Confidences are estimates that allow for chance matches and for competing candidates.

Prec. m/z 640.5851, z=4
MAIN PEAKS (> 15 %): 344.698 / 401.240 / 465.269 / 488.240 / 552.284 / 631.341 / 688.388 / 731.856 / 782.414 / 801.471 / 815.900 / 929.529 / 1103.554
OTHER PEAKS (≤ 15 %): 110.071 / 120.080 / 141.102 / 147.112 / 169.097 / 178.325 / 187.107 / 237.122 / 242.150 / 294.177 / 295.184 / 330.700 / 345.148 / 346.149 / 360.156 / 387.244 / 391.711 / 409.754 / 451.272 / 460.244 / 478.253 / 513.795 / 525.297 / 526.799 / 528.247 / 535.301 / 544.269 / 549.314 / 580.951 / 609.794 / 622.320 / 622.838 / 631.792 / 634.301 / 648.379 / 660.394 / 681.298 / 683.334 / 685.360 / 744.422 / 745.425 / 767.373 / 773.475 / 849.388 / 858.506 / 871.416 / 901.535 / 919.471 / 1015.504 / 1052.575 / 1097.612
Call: RHPSPLLQPAPFDPSHPPQTSPR (99%)
Precursor error: -1.1 ppm
Cleavages seen: 12 of 22
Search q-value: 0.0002
Fragment matches: imm. H at 110.071 | imm. F at 120.080 | PA-CO internal at 141.102 | PA internal at 169.097 | b3-H2O^2 at 187.107 | LQ internal at 242.150 | b6^2 at 344.698 | PFD internal at 360.156 | y7^2 at 391.711 | b7^2 at 401.240 | b8^2 at 465.269 | b4 at 478.253 | y13^3 at 488.240 | b9^2 at 513.795 | PAPFD internal at 528.247 | y15^3 at 544.269 | b10^2 at 549.314 | y10^2 at 552.284 | y11^2 at 609.794 | a6 at 660.394 | PFDPSH internal at 681.298 | y12^2 at 683.334 | y6 at 685.360 | b6 at 688.388 | y13^2 at 731.856 | y14^2 at 767.373 | a7 at 773.475 | y7 at 782.414 | b7 at 801.471 | y15^2 at 815.900 | y16-NH3^2 at 871.416 | a8 at 901.535 | y8 at 919.471 | b8 at 929.529 | b10 at 1097.612 | y10 at 1103.554

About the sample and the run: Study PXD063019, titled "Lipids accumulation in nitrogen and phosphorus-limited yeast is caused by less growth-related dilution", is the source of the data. The study's record names Yarrowia lipolytica and Rhodotorula toruloides. Sample details: strain: IFO0880; material: cells; method: label-free data-dependent acquisition, Orbitrap Fusion Lumos. Protease: trypsin. Fragmentation by HCD.